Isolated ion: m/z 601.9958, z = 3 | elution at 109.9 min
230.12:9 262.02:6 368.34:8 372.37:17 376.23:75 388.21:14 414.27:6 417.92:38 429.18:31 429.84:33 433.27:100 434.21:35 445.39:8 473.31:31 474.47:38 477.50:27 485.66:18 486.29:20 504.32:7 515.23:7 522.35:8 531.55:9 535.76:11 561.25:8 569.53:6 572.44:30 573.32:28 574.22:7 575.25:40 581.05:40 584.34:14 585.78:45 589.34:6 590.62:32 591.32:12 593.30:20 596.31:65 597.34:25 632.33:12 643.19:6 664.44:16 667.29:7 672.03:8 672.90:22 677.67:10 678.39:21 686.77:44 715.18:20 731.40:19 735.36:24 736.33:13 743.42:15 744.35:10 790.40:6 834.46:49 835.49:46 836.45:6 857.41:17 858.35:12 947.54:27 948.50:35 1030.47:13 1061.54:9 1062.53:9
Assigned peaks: 376.23 y1; 433.27 y2; 596.31 y3; 743.42 y4; 372.37 y4 2+; 857.41 y5; 429.18 y5 2+; 485.66 y6 2+; 535.76 y7 2+; 672.90 y9 2+; 735.36 b4; 368.34 b4 2+; 834.46 b5; 417.92 b5 2+; 947.54 b6; 474.47 b6 2+; 1061.54 b7; 531.55 b7 2+; 686.77 b9 2+; 589.34 b3-H2O; 522.35 b7-H2O 2+; 434.21 y2 M+1; 597.34 y3 M+1; 736.33 b4 M+1
Possible peptides:
1. (tmt)-ETFQVLNM(ox)YGK(tmt), 99%
Modified residues: a TMT 6/10/11-plex tag on the N-terminus, oxidation on M8 and a TMT 6/10/11-plex tag on K11
Molecular formula: C76[13C]8H132N16[15N]2O23S
Calculated monoisotopic mass: 1802.9643 Da
Precursor error: +0.7 ppm
Explained intensity: 50%
Bonds covered: 8 of 10
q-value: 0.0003
Taxon: Homo sapiens
Neutral mass: 1802.966 Da
Order not shown by the fragments: E1-T2, F3-Q4

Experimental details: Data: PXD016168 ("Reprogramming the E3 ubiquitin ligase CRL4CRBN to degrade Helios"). Species: Homo sapiens. The sample: run type: fraction series; strain: Jurkat; material: cells; health: T-cell acute lymphoblastic leukemia cell line; time: 4 hours; tmt channels: vehicle (DMSO) x3, ALV1 1 µM, ALV2 1 µM; fraction: 6. Protein digestion was performed with trypsin. These are CID spectra acquired on Orbitrap Fusion Lumos. Fragment tolerance: 0.5 m/z.